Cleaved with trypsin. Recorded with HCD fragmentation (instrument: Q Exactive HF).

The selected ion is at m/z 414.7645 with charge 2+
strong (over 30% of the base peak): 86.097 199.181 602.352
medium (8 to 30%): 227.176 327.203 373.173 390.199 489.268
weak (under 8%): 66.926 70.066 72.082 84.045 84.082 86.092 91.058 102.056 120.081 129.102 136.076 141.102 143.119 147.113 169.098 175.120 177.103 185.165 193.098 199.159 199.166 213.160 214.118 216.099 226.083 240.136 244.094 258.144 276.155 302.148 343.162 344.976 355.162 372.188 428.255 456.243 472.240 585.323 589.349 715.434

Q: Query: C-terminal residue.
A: Lysine [K].

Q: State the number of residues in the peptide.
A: It contains 7 residues.

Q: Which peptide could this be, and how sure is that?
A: LILVNEK (confident)

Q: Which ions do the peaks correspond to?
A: 72.082 imm V; 84.045 imm E-H2O; 84.082 imm K-NH3; 86.097 imm L/I; 102.056 imm E; 129.102 y1-H2O+; 147.113 y1+; 185.165 int(LV-CO); 199.181 a2+; 213.160 int(LV); 214.118 int(VN); 216.099 int(NE-CO); 226.083 int(NE-H2O); 227.176 b2+; 244.094 int(NE); 258.144 y2-H2O+; 276.155 y2+; 327.203 int(LVN); 343.162 int(VNE); 372.188 y3-H2O+; 373.173 y3-NH3+; 390.199 y3+; 456.243 int(LVNE); 472.240 y4-NH3+; 489.268 y4+; 585.323 y5-NH3+; 602.352 y5+; 715.434 y6+